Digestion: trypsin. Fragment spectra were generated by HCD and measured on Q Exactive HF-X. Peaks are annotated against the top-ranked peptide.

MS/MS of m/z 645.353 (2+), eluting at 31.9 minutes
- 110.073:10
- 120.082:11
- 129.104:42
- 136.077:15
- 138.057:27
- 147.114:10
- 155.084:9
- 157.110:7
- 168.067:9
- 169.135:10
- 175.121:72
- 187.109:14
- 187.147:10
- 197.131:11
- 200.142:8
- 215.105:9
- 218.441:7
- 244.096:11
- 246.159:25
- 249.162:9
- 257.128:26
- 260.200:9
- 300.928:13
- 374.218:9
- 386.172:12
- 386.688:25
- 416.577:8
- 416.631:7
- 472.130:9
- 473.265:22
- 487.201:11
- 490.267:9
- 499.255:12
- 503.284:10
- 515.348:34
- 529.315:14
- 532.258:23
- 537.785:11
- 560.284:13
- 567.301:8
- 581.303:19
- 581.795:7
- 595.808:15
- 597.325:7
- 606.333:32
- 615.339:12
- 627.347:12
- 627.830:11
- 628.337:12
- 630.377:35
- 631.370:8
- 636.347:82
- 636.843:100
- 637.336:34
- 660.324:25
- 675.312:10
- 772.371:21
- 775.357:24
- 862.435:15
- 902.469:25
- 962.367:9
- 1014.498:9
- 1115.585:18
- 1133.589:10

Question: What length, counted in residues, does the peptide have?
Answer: Its length is 11 residues.

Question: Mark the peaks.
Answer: 157.11 y1-H2O, 175.12 y1, 473.27 y8²⁺, 515.35 y4, 537.79 y9²⁺, 581.30 y10²⁺, 630.38 y5, 636.35 p-H2O²⁺, 636.84 p-NH3²⁺, 660.32 b6, 775.36 b7, 1115.59 b10

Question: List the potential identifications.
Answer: KSESLDDALRR - 99%

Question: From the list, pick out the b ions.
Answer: b6, b7 and b10.

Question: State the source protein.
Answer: Small ribosomal subunit protein bS21 (rpsU, A0AB35G0Y4, Leuconostoc gelidum), residues 8 to 18.

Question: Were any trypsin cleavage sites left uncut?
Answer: Yes: after K1 and R10 (2 in all).